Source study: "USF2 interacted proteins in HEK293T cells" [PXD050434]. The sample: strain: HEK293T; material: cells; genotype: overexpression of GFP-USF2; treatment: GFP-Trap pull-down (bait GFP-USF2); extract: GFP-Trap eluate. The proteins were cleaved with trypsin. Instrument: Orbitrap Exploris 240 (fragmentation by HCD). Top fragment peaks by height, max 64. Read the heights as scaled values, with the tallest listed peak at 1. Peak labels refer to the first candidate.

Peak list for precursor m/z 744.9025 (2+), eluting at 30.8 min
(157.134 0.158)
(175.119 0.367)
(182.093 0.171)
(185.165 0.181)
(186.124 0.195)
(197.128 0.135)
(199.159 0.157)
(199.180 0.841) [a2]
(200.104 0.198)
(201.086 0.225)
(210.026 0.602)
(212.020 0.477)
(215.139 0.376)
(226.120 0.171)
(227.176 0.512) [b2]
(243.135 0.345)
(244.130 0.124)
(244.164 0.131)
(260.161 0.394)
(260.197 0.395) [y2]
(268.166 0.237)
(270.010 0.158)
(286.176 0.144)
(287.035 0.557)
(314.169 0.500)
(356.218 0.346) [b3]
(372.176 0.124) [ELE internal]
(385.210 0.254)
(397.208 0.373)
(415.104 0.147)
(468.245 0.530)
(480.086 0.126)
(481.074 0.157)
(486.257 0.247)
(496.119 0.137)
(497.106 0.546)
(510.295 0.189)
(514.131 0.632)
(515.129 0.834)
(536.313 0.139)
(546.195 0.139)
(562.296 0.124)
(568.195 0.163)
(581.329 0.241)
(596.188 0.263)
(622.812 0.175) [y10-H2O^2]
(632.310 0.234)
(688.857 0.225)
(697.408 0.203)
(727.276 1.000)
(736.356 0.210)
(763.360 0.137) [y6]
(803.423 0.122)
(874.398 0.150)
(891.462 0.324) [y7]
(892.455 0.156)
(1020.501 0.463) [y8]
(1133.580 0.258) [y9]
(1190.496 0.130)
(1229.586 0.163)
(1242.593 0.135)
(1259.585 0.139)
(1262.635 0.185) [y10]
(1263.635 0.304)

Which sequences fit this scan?
ILELEKNEMELK [99%]

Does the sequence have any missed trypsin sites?
1, on the C-terminal side of K6.

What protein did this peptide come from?
Centrosomal protein of 290 kDa (CEP290, O15078), residues 1138 to 1149.

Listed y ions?
y2, y6, y7, y8, y9 and y10.

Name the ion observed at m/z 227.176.
m/z 227.176, ion b2, the first 2 residues (IL), charge 1+.